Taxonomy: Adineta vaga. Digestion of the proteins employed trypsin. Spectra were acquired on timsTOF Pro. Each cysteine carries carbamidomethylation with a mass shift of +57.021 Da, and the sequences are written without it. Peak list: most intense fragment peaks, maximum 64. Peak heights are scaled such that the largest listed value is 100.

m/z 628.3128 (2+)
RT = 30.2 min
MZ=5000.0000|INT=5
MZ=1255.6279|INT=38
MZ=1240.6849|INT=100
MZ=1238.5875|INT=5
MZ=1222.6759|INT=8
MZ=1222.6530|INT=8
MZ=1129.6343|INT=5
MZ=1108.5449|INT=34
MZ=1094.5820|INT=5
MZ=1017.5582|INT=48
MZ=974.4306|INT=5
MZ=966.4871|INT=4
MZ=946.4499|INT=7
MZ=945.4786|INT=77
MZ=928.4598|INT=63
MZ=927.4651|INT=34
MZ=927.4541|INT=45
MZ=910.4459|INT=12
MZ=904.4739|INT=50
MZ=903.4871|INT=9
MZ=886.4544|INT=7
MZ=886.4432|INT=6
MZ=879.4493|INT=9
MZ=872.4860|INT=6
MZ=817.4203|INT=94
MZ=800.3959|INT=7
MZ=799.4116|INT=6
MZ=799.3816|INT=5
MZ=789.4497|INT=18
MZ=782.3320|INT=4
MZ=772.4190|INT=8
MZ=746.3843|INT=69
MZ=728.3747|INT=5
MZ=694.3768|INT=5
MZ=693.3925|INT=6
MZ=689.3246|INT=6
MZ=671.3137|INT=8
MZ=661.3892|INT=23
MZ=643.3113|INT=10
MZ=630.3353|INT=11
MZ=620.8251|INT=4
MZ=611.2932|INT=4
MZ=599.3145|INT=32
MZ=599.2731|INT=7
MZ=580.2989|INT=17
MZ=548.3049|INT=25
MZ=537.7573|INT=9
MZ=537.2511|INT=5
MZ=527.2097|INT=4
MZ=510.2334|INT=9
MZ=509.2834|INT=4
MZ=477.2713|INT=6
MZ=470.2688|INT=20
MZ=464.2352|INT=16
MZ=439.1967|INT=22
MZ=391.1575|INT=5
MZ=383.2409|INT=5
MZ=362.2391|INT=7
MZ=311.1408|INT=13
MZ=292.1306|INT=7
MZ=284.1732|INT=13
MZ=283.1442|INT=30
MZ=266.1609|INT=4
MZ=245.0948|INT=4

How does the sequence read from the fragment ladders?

At charge 2+, a precursor m/z of 628.3128 gives a neutral mass of 1254.611 Da.

y ladder, starting at 19.018 for water plus a proton, read from the C-terminus:
y2 284.1732: +265.1554 = a gap that may be H + K (this step gives no order)
y3 383.2409: +99.0677 = V
y4 470.2688: +87.0279 = S
y5 599.3145: +129.0457 = E
y6 746.3843: +147.0698 = F
y7 817.4203: +71.0360 = A
y8 945.4786: +128.0583 = Q
y9 1108.5449: +163.0663 = Y
Step from the final y ion to the whole peptide (MH+): 147.07 = F

The b-ion series, read from the N-terminus, with a start of 1.007 (one proton):
b2 311.1408: +310.1335 = a gap that may be F + Y (this step gives no order)
b3 439.1967: +128.0559 = Q
b4 510.2334: +71.0367 = A

These singly charged ions give only part of the sequence: FYQAFESV{265.1554}.

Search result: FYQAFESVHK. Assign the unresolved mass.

- HK: calculated 265.154, observed 265.1554
The peptide's calculated mass is 1254.603 Da.

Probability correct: 99%
Identified fragments:
| m/z | ion |
|---|---|
| 284.1732 | y2 |
| 383.2409 | y3 |
| 470.2688 | y4 |
| 599.3145 | y5 |
| 746.3843 | y6 |
| 817.4203 | y7 |
| 945.4786 | y8 |
| 1108.5449 | y9 |
| 311.1408 | b2 |
| 439.1967 | b3 |
| 510.2334 | b4 |
| 266.1609 | y2-H2O |
| 728.3747 | y6-H2O |
| 799.4116 | y7-H2O |
| 800.3959 | y7-NH3 |
| 927.4651 | y8-H2O |
| 928.4598 | y8-NH3 |
| 464.2352 | y8-H2O^2 |
| 283.1442 | a2 |
| 292.1306 | int(YQ) |